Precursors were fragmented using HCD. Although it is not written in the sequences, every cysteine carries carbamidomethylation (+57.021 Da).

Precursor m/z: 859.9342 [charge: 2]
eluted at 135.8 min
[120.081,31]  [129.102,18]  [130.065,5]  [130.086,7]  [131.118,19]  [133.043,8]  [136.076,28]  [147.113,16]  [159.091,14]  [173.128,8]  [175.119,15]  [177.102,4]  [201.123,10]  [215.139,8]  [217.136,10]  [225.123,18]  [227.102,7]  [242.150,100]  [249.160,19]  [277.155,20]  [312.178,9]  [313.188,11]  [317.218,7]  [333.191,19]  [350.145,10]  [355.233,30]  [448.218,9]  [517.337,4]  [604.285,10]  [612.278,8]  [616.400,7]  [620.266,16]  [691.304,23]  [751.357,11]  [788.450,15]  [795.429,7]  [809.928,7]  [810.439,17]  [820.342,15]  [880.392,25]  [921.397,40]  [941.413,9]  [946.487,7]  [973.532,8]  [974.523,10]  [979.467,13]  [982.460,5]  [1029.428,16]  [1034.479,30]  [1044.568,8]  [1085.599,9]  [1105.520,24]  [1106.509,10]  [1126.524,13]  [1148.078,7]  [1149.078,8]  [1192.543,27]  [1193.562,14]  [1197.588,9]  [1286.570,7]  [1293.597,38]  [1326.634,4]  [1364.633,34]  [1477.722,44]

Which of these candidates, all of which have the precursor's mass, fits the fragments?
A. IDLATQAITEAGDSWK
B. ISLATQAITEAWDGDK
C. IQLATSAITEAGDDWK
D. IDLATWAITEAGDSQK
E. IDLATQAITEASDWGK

Chosen: C (IQLATSAITEAGDDWK). b and y ion matches: 2 for A, 8 for B, 15 for C, 1 for D and 1 for E.

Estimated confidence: very high, 99%
Identified fragments:
- 147.113: y1
- 333.191: y2
- 448.218: y3
- 620.266: y5
- 691.304: y6
- 820.342: y7
- 921.397: y8
- 1034.479: y9
- 1105.520: y10
- 1192.543: y11
- 1293.597: y12
- 1364.633: y13
- 1477.722: y14
- 242.150: b2
- 355.233: b3
- 129.102: y1-H2O
- 130.086: y1-NH3
- 225.123: b2-NH3
- 215.139: int(IT)
- 313.188: int(QLA)
- 159.091: immonium W
Probably co-isolated: MITEHTSNDPYCFVEFYEHR [z=3] - y1 175.119, y2 312.178, y4 604.285, b5 612.278, y5 751.357, y6 880.392, y7 979.467, b9 1029.428, y8 1126.524, y9 1286.570